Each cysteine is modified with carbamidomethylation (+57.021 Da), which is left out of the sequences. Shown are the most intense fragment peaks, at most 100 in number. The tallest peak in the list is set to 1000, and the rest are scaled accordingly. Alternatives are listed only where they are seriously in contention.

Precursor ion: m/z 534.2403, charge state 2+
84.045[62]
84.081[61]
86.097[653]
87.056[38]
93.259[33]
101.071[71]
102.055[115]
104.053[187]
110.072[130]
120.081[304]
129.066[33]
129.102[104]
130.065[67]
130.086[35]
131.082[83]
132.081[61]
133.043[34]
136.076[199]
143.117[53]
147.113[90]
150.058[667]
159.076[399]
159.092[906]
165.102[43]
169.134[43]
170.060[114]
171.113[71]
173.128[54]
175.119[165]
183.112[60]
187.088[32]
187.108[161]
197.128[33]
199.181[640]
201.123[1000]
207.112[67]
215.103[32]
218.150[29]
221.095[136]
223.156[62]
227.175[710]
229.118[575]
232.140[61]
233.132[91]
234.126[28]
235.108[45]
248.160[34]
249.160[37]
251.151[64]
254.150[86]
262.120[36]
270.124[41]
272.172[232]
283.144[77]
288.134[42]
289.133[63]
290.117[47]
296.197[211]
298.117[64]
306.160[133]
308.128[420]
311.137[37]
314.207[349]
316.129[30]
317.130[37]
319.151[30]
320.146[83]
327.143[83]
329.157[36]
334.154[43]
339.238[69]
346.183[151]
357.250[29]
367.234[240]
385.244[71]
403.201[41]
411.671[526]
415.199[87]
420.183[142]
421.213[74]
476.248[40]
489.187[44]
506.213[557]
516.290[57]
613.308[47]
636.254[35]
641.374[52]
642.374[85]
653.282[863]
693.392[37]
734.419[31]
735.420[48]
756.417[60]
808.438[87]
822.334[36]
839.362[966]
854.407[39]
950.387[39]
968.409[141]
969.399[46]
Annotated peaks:
84.05: imm(E-H2O)
87.06: imm(N)
102.06: imm(E)
120.08: imm(F)
133.04: imm(C(cam))
159.09: imm(W)
175.12: y1
201.12: a2
229.12: b2
232.14: y2
288.13: int EW-CO
298.12: int EW-H2O
306.16: int WF-CO
316.13: int EW
327.14: y5 2+
329.16: y3-NH3
334.15: int WF
346.18: y3
411.67: y6-NH3 2+
415.20: b3
420.18: y6 2+
489.19: y4-NH3
506.21: y4
636.25: y5-NH3
653.28: y5
822.33: y6-NH3
839.36: y6
950.39: y7-H2O
968.41: y7
Assignment: VEWFCNGR (prob. 99%)
Modified residues: only the fixed ones | Formula: C47H66N14O13S | Error: +0.6 ppm | Bonds covered: 7 of 7 | Protein match: Titin (PSYICH_LOCUS13344, A0A9P0D1M7) | Residues: 1972-1979 | Protein's organism: Psylliodes chrysocephalus | Neutral mass: 1066.466 Da | Order not shown by the fragments: none

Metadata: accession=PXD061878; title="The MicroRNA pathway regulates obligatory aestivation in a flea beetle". Organism of origin: Psylliodes chrysocephalus. Sample details: material: whole body, adult females (pool of 4). The peptides come from proteins digested with trypsin. Fragmentation by HCD; spectra measured on Q Exactive.